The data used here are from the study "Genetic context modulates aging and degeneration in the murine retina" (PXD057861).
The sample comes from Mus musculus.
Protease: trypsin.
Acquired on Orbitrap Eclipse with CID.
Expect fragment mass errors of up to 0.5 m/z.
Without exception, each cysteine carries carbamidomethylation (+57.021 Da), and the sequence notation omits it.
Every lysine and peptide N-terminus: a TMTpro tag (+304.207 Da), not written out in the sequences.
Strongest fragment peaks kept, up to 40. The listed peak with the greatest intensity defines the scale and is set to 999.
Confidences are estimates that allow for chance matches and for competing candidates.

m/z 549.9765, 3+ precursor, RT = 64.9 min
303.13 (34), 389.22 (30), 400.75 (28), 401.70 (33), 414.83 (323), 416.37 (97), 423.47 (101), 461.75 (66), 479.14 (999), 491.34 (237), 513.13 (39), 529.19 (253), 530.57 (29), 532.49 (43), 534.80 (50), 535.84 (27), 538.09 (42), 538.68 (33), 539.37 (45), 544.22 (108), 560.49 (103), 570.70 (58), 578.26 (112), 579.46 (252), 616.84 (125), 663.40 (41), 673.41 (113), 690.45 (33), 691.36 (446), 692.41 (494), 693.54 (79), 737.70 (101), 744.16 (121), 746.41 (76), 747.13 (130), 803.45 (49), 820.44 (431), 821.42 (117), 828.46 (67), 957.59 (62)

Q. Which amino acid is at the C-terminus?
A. That is arginine (R).

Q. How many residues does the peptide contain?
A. It has 11 residues.

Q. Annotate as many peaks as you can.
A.
  303.13 y2 +QR
  416.37 y3 +L
  529.19 y4 +L
  692.41 y5 +Y
  820.44 y6 +Q
  957.59 y7 +H
  579.46 y9(2+) +SI
  491.34 b2 +AD
  578.26 b3 +S
  691.36 b4 +I
  828.46 b5 +H
  414.83 b5(2+)
  560.49 b7(2+) +QY
  616.84 b8(2+) +L
  737.70 b10(2+) +LQ
  803.45 y6-NH3
  663.40 a4
  479.14 y7(2+) or b6(2+)
  673.41 b9(2+) or b4-H2O
  544.22 prec-H2O(3+)
  693.54 y5 M+1
  821.42 y6 M+1

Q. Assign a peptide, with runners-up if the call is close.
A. ADSIHQYLLQR, probability 0.99